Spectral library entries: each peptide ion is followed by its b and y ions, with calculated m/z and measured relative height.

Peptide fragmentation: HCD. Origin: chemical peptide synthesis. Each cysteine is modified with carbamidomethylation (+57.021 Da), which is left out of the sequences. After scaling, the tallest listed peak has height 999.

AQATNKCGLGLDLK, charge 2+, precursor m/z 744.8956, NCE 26
147.113;394 [y1],
200.103;600 [b2],
260.197;999 [y2],
271.140;241 [b3],
372.188;39 [b4],
375.224;226 [y3],
545.329;262 [y5],
559.305;31 [y10++],
609.829;269 [y11++],
615.301;295 [b12++],
645.348;689 [y12++],
709.377;133 [y13++],
715.435;173 [y7],
774.356;120 [b7],
875.466;451 [y8],
944.462;214 [b9],
1003.560;169 [y9],
1114.567;94 [b11],
1117.603;268 [y10],
1218.651;318 [y11],
1229.594;723 [b12],
1289.688;432 [y12]

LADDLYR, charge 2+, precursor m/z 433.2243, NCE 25
175.119;32 [y1],
185.128;276 [b2],
300.155;36 [b3],
338.182;50 [y2],
341.164;2 [y5++],
376.682;6 [y6++],
415.182;18 [b4],
451.266;116 [y3],
528.266;5 [b5],
566.293;159 [y4],
681.320;999 [y5],
752.357;619 [y6]

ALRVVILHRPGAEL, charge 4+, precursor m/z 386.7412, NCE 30
132.102;999 [y1],
185.128;175 [b2],
270.187;127 [b5++],
326.729;41 [b6++],
341.230;176 [b3],
353.570;55 [b9+++],
390.212;52 [y7++],
404.928;293 [b11+++],
428.607;288 [b12+++],
440.298;226 [b4],
471.621;402 [b13+++],
491.640;41 [y13+++],
529.851;221 [b9++],
539.366;737 [b5],
606.888;511 [b11++],
642.407;764 [b12++],
652.450;675 [b6],
765.535;245 [b7],
779.416;64 [y7]

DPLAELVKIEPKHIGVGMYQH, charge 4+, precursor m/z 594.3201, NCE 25
156.077;392 [y1],
213.087;200 [b2],
326.171;215 [b3],
397.208;123 [b4],
447.199;41 [y3],
452.721;62 [y8++],
490.949;33 [b13+++],
521.250;121 [y9++],
546.292;46 [y14+++],
547.651;67 [b15+++],
554.816;36 [b10++],
579.315;207 [y15+++],
580.673;82 [b16+++],
585.298;138 [y10++],
617.010;82 [y16+++],
633.824;171 [y11++],
635.261;153 [y5],
639.335;75 [b6],
660.024;370 [y17+++],
683.703;966 [y18+++],
721.398;999 [y19+++],
740.401;260 [b20+++],
754.888;60 [y13++],
791.350;133 [y7]

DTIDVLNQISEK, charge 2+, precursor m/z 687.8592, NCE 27
147.113;140 [y1],
217.082;371 [b2],
276.155;57 [y2],
330.166;143 [b3],
363.187;404 [y3],
416.232;14 [y7++],
445.193;504 [b4],
465.766;25 [y8++],
476.271;131 [y4],
544.261;215 [b5],
579.822;120 [y10++],
604.330;97 [y5],
657.345;53 [b6],
718.373;605 [y6],
771.388;14 [b7],
831.457;984 [y7],
899.447;53 [b8],
930.525;387 [y8],
1012.531;48 [b9],
1045.552;999 [y9],
1158.636;188 [y10]

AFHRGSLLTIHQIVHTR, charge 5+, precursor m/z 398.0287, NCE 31
175.119;526 [y1],
207.116;307 [y3++],
219.113;59 [b2],
256.651;51 [y4++],
276.167;625 [y2],
297.503;298 [y7+++],
328.667;169 [b6++],
335.198;53 [y8+++],
368.881;61 [y9+++],
385.209;203 [b7++],
413.226;909 [y3],
441.751;58 [b8++],
445.751;999 [y7++],
454.586;188 [b12+++],
492.275;83 [b9++],
492.281;83 [b13+++],
502.293;83 [y8++],
512.294;866 [y4],
544.322;73 [y14+++],
552.817;258 [y9++],
590.008;101 [y15+++],
609.359;234 [y10++],
617.346;62 [b11++],
625.378;784 [y5],
753.437;731 [y6],
769.410;248 [b7],
882.494;59 [b8],
890.495;203 [y7]

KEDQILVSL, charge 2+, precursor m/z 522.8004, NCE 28
132.102;254 [y1],
219.134;999 [y2],
251.119;1 [b4++],
258.145;12 [b2],
307.661;32 [b5++],
318.202;62 [y3],
364.203;98 [b6++],
373.172;17 [b3],
413.737;16 [b7++],
431.286;12 [y4],
457.253;48 [b8++],
501.230;54 [b4],
544.370;1 [y5],
614.314;298 [b5],
727.398;359 [b6],
826.467;401 [b7],
913.499;76 [b8]

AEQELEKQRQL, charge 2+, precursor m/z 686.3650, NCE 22
329.146;197 [b3],
416.262;266 [y3],
458.188;310 [b4],
544.320;363 [y4],
571.272;356 [b5],
586.325;984 [y9++],
620.818;999 [b10++],
672.415;532 [y5],
700.315;319 [b6],
801.458;526 [y6],
956.468;199 [b8],
1043.584;241 [y8]

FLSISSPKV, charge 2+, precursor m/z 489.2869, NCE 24
118.086;24 [y1],
246.181;10 [y2],
259.153;7 [y5++],
261.160;312 [b2],
343.234;53 [y3],
348.192;64 [b3],
359.211;5 [y7++],
415.753;14 [y8++],
430.266;40 [y4],
430.747;12 [b8++],
461.276;5 [b4],
517.298;140 [y5],
630.382;87 [y6],
717.414;999 [y7],
732.393;6 [b7],
830.498;75 [y8],
860.488;22 [b8]